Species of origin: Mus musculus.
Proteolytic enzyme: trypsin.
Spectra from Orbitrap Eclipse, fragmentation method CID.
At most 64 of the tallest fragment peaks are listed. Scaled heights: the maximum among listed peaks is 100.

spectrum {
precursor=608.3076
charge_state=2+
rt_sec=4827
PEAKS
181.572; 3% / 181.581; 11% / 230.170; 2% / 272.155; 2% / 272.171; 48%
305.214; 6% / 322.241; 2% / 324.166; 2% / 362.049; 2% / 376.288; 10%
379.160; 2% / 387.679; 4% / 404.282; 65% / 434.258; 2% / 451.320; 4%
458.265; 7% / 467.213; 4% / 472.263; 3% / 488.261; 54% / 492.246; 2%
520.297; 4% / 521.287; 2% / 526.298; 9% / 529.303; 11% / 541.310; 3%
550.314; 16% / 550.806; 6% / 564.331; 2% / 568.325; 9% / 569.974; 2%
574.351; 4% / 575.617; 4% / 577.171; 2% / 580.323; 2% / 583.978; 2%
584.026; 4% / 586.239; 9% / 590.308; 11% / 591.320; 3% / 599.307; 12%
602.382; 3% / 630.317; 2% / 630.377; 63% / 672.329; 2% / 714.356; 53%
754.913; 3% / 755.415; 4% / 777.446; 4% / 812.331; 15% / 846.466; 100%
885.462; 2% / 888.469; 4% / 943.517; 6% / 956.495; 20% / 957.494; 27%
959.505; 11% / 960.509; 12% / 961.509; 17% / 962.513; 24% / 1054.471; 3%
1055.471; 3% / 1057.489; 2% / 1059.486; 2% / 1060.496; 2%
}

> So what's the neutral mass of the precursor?
The m/z less the proton mass (1.00728), all multiplied by 2, is 1214.601 Da.

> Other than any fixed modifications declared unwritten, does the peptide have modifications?
Yes, this peptide has a TMTpro tag on the N-terminus and phosphorylation on S5.

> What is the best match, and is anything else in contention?
[TMTpro]-VPEFS[Phospho]PR 98%

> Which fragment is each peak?
mz,ion
846.466,b5-98
404.282,b1
630.377,b3
488.261,y4-98
714.356,y6-98
272.171,y2
812.331,y6
599.307,precursor-18^2
376.288,a1
586.239,y4
943.517,b6-98
305.214,intact tag
777.446,b4
602.382,a3

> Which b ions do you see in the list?
b1, b3 and b4.

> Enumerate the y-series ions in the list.
y2, y4 and y6.